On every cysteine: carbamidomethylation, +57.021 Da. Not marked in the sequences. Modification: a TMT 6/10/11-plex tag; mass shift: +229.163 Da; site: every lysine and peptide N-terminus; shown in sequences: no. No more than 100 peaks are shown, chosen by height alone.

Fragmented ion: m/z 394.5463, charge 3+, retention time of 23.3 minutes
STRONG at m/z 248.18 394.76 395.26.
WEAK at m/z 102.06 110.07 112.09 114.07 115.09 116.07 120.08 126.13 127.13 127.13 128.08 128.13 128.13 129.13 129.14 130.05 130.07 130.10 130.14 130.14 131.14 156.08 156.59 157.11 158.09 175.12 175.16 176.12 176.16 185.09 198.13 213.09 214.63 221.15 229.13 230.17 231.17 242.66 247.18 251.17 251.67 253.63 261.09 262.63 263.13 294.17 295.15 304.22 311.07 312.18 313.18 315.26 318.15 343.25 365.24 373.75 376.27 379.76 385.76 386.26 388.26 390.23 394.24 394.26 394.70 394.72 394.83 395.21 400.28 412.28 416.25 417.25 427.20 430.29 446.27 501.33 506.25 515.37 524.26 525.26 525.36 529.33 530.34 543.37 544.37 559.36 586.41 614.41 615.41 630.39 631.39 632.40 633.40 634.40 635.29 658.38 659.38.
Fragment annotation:
* 175.12 = y1
* 312.18 = y2
* 156.59 = y2++
* 427.20 = y3
* 524.26 = y4
* 262.63 = y4++
* 416.25 = b1
* 529.33 = b2
* 658.38 = b3
* 157.11 = y1-H2O
* 158.09 = y1-NH3
* 294.17 = y2-H2O
* 295.15 = y2-NH3
* 506.25 = y4-H2O
* 253.63 = y4-H2O++
* 635.29 = y5-H2O
* 318.15 = y5-H2O++
* 388.26 = a1
* 185.09 = int. PD-CO
* 213.09 = int. PD
* 102.06 = E immonium
* 110.07 = H immonium
* 112.09 = R-NH3 immonium
* 230.17 = cleaved tag
* 126.13 = reporter
* 127.13 = reporter
* 127.13 = reporter
* 128.13 = reporter
* 128.13 = reporter
* 129.13 = reporter
* 129.14 = reporter
* 130.14 = reporter
* 130.14 = reporter
* 131.14 = reporter
* 176.12 = y1 iso1
* 231.17 = cleaved tag iso1
* 263.13 = y4++ iso1
* 313.18 = y2 iso1
* 417.25 = b1 iso1
* 525.26 = y4 iso1
* 530.34 = b2 iso1
* 659.38 = b3 iso1
Sequence: WLEPDHR (0.99)
Theoretical neutral mass: 1180.6192 Da
Error: -1.8 ppm
Matched intensity: 35%
Cleavages seen: 6 of 6
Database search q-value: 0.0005
Protein: Polysaccharide biosynthesis enzyme WcbI domain-containing protein (DQK91_13540, A0A6P1ZF98)
Taxon: Oceanidesulfovibrio marinus
Precursor neutral mass: 1180.617 Da

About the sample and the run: Taxon: Oceanidesulfovibrio marinus. Sample conditions: run type: fraction series; strain: CS1; material: cells. The digest was prepared with trypsin. MS instrument: Q Exactive Plus | fragmentation: HCD.